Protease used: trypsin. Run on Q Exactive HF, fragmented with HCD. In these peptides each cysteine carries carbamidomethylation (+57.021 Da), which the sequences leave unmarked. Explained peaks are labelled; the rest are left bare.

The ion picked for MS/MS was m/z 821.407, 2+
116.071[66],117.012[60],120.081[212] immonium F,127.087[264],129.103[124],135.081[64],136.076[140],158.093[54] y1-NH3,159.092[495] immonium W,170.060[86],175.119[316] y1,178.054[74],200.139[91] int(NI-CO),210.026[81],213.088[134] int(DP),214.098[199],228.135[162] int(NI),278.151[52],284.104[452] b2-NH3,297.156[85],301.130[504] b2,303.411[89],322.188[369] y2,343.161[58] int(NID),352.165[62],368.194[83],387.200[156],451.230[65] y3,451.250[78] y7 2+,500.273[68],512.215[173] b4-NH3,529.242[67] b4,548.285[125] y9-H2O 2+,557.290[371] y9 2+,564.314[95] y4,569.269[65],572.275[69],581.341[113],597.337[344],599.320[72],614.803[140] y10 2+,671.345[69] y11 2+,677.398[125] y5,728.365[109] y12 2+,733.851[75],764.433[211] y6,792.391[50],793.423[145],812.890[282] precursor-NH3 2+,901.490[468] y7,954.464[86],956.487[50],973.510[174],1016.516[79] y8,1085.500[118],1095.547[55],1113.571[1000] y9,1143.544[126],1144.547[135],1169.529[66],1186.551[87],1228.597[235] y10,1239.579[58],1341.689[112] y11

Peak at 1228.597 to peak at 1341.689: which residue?
The match is leucine or isoleucine (L/I): gap 113.092, residue mass 113.084.

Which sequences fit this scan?
WNIDPDHSLIEFR [very strong, 99%]

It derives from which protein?
Lipid/polyisoprenoid-binding YceI-like domain-containing protein (NITINOP_1654, A0A0S4KRI4), residues 34 to 46.

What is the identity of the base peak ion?
m/z 1113.571 is identified as y9, representing the last 9 residues (PDHSLIEFR), charge 1+.